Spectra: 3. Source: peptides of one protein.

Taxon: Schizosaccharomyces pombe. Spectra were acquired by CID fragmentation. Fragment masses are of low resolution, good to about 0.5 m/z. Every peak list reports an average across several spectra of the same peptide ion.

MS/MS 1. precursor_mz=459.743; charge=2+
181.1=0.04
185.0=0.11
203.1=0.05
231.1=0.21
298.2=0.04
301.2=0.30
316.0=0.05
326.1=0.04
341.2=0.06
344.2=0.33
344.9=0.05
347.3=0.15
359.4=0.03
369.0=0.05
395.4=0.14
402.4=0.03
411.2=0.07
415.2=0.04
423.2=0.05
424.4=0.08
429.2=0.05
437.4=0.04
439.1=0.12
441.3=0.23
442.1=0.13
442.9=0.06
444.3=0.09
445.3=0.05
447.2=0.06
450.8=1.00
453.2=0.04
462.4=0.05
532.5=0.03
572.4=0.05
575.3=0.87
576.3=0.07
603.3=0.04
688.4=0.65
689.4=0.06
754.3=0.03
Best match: DDLLDSLK
Certainty: very strong, 99%
Peak annotations: {"y3": 347.3, "y4": 462.4, "y5": 575.3, "y6": 688.4, "y6^2": 344.9, "y7^2": 402.4, "b2": 231.1, "b3": 344.2, "b5": 572.4, "y4-18": 444.3, "b3-18": 326.1, "a2": 203.1, "parent-18^2": 450.8, "y5 13C": 576.3, "y6 13C": 689.4}

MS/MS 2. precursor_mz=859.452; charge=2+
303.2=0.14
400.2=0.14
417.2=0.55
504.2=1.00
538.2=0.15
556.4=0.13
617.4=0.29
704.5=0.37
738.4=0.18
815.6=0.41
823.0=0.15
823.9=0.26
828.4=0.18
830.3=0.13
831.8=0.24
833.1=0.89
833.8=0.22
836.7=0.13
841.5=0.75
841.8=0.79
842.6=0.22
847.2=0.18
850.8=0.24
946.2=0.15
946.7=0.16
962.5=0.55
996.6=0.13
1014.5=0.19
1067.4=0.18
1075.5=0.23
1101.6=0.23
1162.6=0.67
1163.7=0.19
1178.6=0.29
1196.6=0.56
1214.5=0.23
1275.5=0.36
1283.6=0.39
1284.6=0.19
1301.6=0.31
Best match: ESLIISLEESLSNQR
Certainty: very strong, 99%
Peak annotations: {"y2": 303.2, "y3": 417.2, "y4": 504.2, "y5": 617.4, "y6": 704.5, "y7": 833.1, "y8": 962.5, "y9": 1075.5, "y10": 1162.6, "y11": 1275.5, "b5": 556.4, "b9": 1014.5, "b10": 1101.6, "b11": 1214.5, "b12": 1301.6, "y3-17": 400.2, "b7-18": 738.4, "b9-18": 996.6, "b11-18": 1196.6, "b12-18": 1283.6, "b5-18 or y9^2": 538.2, "y10 13C": 1163.7, "b12-18 13C": 1284.6}

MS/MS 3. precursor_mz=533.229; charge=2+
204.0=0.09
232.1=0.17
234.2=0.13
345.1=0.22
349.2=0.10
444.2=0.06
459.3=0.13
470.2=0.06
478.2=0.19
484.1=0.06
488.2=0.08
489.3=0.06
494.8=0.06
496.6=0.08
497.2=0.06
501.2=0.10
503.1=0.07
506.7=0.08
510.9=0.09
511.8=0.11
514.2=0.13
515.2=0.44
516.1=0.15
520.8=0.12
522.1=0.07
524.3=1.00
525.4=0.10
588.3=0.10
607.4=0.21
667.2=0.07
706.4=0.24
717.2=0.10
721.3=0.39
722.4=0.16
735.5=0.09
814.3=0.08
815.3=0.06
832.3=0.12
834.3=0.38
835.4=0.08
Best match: C(cam)AINEEDSK
Certainty: very strong, 99%
Peak annotations: {"y2": 234.2, "y3": 349.2, "y4": 478.2, "y5": 607.4, "y6": 721.3, "y7": 834.3, "b2": 232.1, "b3": 345.1, "b4": 459.3, "b5": 588.3, "b6": 717.2, "b7": 832.3, "y8-18^2": 444.2, "b7-18": 814.3, "a2": 204.0, "parent-18^2": 524.3, "y6 13C": 722.4, "y7 13C": 835.4}

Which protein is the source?
Sporulation-specific protein 15 (spo15, Q10411).